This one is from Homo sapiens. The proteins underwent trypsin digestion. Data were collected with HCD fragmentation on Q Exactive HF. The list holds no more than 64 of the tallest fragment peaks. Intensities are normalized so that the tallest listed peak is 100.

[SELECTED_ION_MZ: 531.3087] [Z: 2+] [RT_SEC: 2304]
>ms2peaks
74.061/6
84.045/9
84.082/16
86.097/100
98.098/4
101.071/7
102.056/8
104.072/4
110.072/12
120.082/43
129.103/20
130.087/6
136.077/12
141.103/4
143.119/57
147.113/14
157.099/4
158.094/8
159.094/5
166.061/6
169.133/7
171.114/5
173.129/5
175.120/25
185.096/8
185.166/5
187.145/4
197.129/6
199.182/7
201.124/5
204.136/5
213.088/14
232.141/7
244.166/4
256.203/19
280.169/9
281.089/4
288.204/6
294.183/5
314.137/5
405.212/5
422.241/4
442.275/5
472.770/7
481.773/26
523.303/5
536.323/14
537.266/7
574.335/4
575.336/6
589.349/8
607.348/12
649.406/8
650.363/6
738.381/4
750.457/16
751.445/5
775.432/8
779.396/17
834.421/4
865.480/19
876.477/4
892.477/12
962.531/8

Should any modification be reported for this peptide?
No, none.

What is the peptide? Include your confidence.
1) VPDTLTFLR (prob. 99%)

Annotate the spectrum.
{"74.06": "immonium T", "86.10": "immonium L/I", "120.08": "immonium F", "158.09": "y1-NH3", "169.13": "a2", "175.12": "y1", "197.13": "b2", "213.09": "int PD", "288.20": "y2", "314.14": "int PDT", "472.77": "y8-H2O 2+", "481.77": "y8 2+", "536.32": "y4", "649.41": "y5", "750.46": "y6", "865.48": "y7", "962.53": "y8"}

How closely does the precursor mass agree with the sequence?
Calculated m/z 531.3031 implies an error of +10.5 ppm.

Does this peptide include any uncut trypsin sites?
Count: 0.